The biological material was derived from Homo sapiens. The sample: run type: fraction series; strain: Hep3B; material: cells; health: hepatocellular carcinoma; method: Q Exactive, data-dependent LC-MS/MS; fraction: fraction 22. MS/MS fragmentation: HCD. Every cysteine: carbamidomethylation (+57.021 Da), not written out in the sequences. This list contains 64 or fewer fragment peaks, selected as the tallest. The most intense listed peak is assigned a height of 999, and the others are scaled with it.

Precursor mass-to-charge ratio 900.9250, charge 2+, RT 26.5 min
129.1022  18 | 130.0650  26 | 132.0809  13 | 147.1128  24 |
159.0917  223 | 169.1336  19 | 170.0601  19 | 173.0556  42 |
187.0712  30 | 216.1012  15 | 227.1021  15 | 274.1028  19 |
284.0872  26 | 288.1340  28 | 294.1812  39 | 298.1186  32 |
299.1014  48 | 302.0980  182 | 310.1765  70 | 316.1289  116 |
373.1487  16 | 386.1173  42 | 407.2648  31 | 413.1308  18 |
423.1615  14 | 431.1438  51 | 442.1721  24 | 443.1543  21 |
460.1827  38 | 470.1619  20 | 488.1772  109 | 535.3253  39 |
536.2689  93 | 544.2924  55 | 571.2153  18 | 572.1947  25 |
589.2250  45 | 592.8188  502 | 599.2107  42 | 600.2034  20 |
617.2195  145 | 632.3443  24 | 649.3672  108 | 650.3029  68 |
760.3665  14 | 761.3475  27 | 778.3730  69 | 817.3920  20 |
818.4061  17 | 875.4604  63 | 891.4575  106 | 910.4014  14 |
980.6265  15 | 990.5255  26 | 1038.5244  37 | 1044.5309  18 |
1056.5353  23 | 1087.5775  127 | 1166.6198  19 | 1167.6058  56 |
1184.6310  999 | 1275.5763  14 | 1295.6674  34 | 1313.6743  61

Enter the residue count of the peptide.
Residue count: 15.

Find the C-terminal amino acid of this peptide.
K, lysine.

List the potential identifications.
DGEWEPPVIQNPEYK
Confidence: 99%

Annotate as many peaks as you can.
- y1-H2O, 129.1022
- y1, 147.1128
- imm(W), 159.0917
- b2, 173.0556
- int(GE), 187.0712
- int(EP), 227.1021
- a3, 274.1028
- b3-H2O, 284.0872
- int(EW-CO), 288.1340
- int(PPV), 294.1812
- int(EW-H2O), 298.1186
- b3, 302.0980
- y2, 310.1765
- int(EW), 316.1289
- int(GEW), 373.1487
- int(PPVI), 407.2648
- a4, 460.1827
- b4-H2O, 470.1619
- b4, 488.1772
- int(PPVIQ), 535.3253
- y4, 536.2689
- y9++, 544.2924
- a5, 589.2250
- y10++, 592.8188
- b5-H2O, 599.2107
- b5, 617.2195
- int(PPVIQN), 649.3672
- y6-H2O, 760.3665
- y6-NH3, 761.3475
- y6, 778.3730
- y7, 891.4575
- b8, 910.4014
- y8, 990.5255
- y9, 1087.5775
- y10-H2O, 1166.6198
- y10-NH3, 1167.6058
- y10, 1184.6310
- y11-H2O, 1295.6674
- y11, 1313.6743

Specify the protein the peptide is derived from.
Calreticulin (CALR, P27797), residues 258 to 272.

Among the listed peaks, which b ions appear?
b2, b3, b4, b5 and b8.